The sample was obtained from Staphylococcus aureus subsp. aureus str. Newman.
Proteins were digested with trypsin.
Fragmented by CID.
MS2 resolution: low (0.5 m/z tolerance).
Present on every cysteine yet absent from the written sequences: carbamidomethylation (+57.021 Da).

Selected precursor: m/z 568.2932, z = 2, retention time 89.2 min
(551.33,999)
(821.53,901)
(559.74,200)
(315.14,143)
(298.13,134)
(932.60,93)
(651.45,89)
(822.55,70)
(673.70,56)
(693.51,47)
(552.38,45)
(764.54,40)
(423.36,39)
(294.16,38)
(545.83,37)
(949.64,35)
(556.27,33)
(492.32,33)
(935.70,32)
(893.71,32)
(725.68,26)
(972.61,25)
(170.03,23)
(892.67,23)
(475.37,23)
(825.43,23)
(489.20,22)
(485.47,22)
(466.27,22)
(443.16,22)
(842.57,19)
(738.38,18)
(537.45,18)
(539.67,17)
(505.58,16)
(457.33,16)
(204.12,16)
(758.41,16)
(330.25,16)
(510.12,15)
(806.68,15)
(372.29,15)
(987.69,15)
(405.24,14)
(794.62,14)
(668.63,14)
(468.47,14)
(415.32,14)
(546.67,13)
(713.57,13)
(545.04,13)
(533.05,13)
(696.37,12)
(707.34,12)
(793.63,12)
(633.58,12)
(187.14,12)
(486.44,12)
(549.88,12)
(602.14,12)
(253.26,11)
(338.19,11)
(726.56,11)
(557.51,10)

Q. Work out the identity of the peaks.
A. y2 at 294.16; b2-NH3 at 298.13; b2 at 315.14; y3 at 423.36; y8²⁺ at 475.37; b4 at 485.47; precursor-H2O²⁺ at 559.74; y5 at 651.45; y6 at 764.54; y7 at 821.53; y7 isotope at 822.55; b7-NH3 at 825.43; y8-NH3 at 932.60; y8 at 949.64; b8-NH3 at 972.61

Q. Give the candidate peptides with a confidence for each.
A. WQGLVEEFK
Confidence: 99%

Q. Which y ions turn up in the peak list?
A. y2, y3, y5, y6, y7 and y8.

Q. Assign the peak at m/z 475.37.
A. m/z 475.37 is due to y8²⁺, that is, the last 8 residues (QGLVEEFK), charge 2+.